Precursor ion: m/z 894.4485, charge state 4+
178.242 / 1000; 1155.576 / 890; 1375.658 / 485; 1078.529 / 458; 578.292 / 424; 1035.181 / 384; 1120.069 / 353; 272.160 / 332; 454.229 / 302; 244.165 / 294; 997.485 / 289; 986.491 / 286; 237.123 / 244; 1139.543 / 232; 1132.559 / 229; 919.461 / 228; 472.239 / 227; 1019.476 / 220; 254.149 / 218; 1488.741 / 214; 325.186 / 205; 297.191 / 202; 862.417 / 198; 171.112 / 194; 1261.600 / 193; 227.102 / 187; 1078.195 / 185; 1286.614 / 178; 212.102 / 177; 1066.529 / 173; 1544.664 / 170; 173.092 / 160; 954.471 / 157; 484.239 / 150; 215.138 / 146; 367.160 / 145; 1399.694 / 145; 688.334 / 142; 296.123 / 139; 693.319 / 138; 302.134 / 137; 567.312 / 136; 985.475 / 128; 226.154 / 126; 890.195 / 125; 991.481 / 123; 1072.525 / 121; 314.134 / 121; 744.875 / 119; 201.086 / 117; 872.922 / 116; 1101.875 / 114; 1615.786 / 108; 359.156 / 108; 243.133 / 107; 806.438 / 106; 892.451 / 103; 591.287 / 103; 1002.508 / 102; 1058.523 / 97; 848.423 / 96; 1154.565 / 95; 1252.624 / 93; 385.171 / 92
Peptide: LGTAEIEDAIADHPAVPESAVIGYPHDIKGEAAFA 90%
Formula: C160H244N40O53; Error: +0.6 ppm; Intensity explained: 67%; Cleavages seen: 16 of 34; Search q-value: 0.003; Species: Homo sapiens
Peaks accounted for: b2 (171.112); TA internal (173.092); AE internal (201.086); EI-28 internal (215.138); PE internal (227.102); y2 (237.123); EI internal (243.133); a3 (244.165); b3-18 (254.149); b3 (272.160); PES-18 internal (296.123); TAE internal (302.134); PES internal (314.134); b4-18 (325.186); GTAE internal (359.156); PESA internal (385.171); b5-18 (454.229); b5 (472.239); PESAV internal (484.239); b6-18 (567.312); y11(2+) (578.292); y13(2+) (688.334); y14(2+) (744.875); y8 (806.438); precursor-17(4+) (890.195); y26(3+) (892.451); y28(3+) (954.471); b20-18(2+) (985.475); y19(2+) (986.491); y29(3+) (997.485); y30(3+) (1035.181); y10 (1058.523); b11-18 (1066.529); y31(3+) (1078.195); y31(3+) 13C (1078.529); y32(3+) (1101.875); y22(2+) (1120.069); y34(3+) (1154.565); y11 (1155.576); y13 (1375.658); y14 (1488.741)

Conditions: The biological source of the sample is Homo sapiens. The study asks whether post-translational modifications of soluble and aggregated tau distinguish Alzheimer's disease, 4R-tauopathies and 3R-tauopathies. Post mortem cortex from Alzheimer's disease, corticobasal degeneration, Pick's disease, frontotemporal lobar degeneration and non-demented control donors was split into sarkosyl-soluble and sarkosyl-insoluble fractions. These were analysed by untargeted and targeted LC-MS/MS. Experimental condition: material: post mortem brain cortex. enzyme=trypsin. MS/MS on Orbitrap Fusion Lumos, fragmentation by HCD.